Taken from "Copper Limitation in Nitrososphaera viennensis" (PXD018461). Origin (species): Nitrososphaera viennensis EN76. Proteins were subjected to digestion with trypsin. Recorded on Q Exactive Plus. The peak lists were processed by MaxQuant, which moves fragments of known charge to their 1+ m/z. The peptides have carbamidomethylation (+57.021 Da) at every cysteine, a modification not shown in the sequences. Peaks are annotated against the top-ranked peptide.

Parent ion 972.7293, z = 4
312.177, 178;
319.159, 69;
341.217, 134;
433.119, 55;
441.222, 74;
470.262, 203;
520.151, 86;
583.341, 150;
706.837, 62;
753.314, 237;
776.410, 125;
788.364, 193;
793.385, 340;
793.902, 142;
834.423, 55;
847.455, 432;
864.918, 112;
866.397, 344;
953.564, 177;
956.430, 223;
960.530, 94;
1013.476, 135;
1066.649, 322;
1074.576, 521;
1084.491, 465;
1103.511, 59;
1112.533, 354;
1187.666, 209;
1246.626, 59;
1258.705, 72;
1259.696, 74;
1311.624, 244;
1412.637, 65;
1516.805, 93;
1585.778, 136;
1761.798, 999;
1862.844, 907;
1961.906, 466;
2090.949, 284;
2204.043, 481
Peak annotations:
1761.798: y17
1862.844: y18
2204.043: y21
1961.906: y19
1084.491: y10
1066.649: b9
2090.949: y20
1311.624: y13
956.430: y8
470.262: b4
788.364: y15 2+
312.177: y2
953.564: b8
583.341: b5
1585.778: b14
341.217: b3
441.222: y3
706.837: y14 2+
834.423: b15-NH3 2+
433.119: internal-DSDD
Candidates, best first:
  LNLEILKEISDSDDVLEVTGEYTGGIGAYGASHEHR: very high
Theoretical neutral mass: 3886.8861 Da
Error: +0.5 ppm
Bonds covered: 18 of 35
Neutral mass: 3886.888 Da